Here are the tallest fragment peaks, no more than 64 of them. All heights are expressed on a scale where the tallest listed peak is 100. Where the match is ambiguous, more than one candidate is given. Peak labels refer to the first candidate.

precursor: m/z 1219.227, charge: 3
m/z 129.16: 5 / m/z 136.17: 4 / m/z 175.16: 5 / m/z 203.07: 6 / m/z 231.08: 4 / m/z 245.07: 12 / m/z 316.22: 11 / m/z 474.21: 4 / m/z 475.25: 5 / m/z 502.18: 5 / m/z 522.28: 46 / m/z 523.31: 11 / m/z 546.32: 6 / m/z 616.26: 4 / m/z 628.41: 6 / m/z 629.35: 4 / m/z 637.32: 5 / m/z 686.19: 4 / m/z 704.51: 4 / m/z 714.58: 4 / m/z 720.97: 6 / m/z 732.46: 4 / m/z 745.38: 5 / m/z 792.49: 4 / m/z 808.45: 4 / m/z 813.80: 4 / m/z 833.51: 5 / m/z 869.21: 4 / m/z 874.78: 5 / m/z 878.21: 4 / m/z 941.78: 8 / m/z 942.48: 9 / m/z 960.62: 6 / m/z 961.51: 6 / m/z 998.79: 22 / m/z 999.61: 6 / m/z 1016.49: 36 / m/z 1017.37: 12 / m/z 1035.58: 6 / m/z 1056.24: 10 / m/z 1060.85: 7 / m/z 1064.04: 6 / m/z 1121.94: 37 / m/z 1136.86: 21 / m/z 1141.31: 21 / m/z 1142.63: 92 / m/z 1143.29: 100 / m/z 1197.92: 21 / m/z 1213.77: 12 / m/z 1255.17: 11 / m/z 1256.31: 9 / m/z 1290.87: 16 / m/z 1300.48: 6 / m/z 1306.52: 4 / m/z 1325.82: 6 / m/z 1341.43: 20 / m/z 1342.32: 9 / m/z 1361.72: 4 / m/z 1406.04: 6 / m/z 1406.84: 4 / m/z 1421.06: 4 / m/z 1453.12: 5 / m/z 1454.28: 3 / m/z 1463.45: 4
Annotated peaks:
| m/z | ion |
|---|---|
| 1142.63 | y31^3 |
| 522.28 | y4 |
| 998.79 | y18^2 |
| 1141.31 | y21^2 |
| 1197.92 | y22^2 |
| 1136.86 | y31-18^3 or y31-17^3 |
| 1341.43 | y25^2 |
| 1290.87 | y24^2 |
| 1255.17 | y23^2 |
| 523.31 | y4+i |
| 1056.24 | y19^2 |
| 941.78 | y17^2 |
| 720.97 | y12^2 |
| 546.32 | b5 |
| 203.07 | a2 |
| 637.32 | y5 |
| 175.16 | y1 |
| 475.25 | b4 |
| 231.08 | b2 |
| 136.17 | imm(Y) |
| 732.46 | b6 |
Best hit: TEPM[Oxidation]AWNETADLGLDIGAQGEALGYRQDDPSYR (confident, 99%)
Modifications: oxidation on M4
Formula: C156H235N43O57S
Calculated monoisotopic mass: 3654.6533 Da
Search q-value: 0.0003
Organism: Mus musculus

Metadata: organism=Mus musculus. Recorded for this sample: strain: TX1072 female embryonic stem cell line or derived clone; material: embryonic stem cell nuclear extract; extract: anti-FLAG immunoprecipitation, on-bead digest. Proteins were subjected to digestion with trypsin. Mass spectrometer Orbitrap Fusion, fragmentation HCD. Low-resolution MS/MS; allow 0.5 m/z on fragment masses.